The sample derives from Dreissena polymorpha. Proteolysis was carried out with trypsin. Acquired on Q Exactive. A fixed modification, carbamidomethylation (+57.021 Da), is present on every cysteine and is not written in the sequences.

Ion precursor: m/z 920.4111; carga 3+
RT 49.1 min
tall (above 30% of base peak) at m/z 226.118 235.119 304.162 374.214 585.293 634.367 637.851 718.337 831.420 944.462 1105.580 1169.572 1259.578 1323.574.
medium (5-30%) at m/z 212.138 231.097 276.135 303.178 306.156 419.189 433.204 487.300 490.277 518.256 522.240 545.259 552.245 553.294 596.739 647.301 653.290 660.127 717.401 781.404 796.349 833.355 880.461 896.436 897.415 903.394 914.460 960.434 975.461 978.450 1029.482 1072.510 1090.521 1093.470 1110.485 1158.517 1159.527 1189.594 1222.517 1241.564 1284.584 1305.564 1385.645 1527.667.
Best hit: IAPHAPSEGDNM[Oxidation]SITEDM[Oxidation]IAEVDER
Est. probability: 99%
Other candidates: nothing close
Modified residues: oxidation on M12 and oxidation on M18 | Theoretical neutral mass: 2758.2062 Da | Precursor mass error: +1.9 ppm | Intensity explained: 36% | Bond coverage: 13 of 24 | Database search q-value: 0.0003 | Protein: Ankyrin (DPMN_032705, A0A9D4RI74) | Position in protein: 666-690 | Taxon: Dreissena polymorpha
Marked peaks:
m/z 304.162: y2
m/z 306.156: int(APH)
m/z 419.189: y3
m/z 490.277: b5
m/z 518.256: y4
m/z 545.259: b11++
m/z 647.301: y5
m/z 718.337: y6
m/z 831.420: y7
m/z 914.460: y8-CH4SO
m/z 960.434: y8-H2O
m/z 975.461: b10
m/z 978.450: y8
m/z 1029.482: y9-CH4SO
m/z 1093.470: y9
m/z 1222.517: y10
m/z 1259.578: y11-CH4SO
m/z 1305.564: b13-H2O
m/z 1323.574: b13